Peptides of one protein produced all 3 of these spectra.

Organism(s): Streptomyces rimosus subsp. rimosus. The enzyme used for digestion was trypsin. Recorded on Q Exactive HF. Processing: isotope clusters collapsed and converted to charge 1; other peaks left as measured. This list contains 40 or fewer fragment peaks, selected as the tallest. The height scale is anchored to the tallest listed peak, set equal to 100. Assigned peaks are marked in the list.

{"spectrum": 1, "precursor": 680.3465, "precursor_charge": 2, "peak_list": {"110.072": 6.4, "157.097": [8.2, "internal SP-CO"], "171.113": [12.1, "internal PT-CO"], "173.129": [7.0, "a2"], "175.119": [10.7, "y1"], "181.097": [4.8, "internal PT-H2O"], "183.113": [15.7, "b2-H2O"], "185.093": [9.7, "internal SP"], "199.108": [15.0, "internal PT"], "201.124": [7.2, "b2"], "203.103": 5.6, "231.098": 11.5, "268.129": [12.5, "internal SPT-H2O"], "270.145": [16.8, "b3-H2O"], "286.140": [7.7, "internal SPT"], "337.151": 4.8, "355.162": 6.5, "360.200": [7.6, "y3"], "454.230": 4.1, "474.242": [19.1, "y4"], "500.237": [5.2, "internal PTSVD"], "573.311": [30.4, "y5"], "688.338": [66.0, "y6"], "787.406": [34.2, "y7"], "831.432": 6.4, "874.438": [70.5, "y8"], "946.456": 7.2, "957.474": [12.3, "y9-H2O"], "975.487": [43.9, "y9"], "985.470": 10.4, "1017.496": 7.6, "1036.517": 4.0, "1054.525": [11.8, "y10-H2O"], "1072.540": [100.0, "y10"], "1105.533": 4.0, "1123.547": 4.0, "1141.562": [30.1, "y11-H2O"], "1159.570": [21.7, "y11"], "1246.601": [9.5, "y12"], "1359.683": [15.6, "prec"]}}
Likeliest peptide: LSSPTSVDVNGQR
Reliability: confident, 99%

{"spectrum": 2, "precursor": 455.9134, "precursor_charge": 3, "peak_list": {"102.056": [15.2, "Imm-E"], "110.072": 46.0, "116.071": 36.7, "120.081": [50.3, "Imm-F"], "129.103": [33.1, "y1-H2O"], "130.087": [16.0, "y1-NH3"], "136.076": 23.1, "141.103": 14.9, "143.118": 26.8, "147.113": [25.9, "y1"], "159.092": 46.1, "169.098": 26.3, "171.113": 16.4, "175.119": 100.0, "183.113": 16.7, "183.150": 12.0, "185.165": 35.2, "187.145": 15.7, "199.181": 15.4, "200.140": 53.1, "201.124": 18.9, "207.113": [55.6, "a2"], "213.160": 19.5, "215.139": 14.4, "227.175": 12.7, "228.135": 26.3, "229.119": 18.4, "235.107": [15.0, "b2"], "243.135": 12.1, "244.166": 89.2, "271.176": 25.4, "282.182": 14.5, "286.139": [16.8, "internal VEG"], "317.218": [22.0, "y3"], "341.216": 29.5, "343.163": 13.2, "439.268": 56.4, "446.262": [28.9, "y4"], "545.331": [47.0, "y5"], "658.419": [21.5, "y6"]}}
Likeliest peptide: SFGTDVTIVEGLK
Reliability: confident, 99%

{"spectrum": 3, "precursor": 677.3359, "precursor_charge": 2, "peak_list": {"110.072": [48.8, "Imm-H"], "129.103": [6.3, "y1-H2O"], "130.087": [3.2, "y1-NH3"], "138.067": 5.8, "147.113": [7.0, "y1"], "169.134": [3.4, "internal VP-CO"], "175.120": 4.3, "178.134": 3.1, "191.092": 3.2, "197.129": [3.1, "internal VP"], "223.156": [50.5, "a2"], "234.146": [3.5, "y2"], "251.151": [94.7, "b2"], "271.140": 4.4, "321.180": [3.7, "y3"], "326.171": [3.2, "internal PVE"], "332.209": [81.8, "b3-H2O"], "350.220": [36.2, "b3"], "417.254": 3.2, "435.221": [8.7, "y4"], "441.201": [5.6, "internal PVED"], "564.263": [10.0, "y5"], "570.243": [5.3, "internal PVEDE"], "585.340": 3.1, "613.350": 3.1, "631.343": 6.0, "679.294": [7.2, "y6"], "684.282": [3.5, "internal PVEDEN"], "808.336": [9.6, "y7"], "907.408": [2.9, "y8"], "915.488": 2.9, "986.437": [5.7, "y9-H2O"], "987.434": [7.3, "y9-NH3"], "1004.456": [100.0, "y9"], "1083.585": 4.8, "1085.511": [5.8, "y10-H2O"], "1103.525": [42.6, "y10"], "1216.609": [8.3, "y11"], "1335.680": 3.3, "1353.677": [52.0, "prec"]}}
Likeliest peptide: HLVPVEDENSSK
Reliability: confident, 99%

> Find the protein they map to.
Dihydrolipoyl dehydrogenase (pdhD, A0ABY3Z8M6).

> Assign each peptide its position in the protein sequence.
LSSPTSVDVNGQR (120-132), SFGTDVTIVEGLK (193-205), HLVPVEDENSSK (206-217).

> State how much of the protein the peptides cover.
38 of its 462 residues (8%).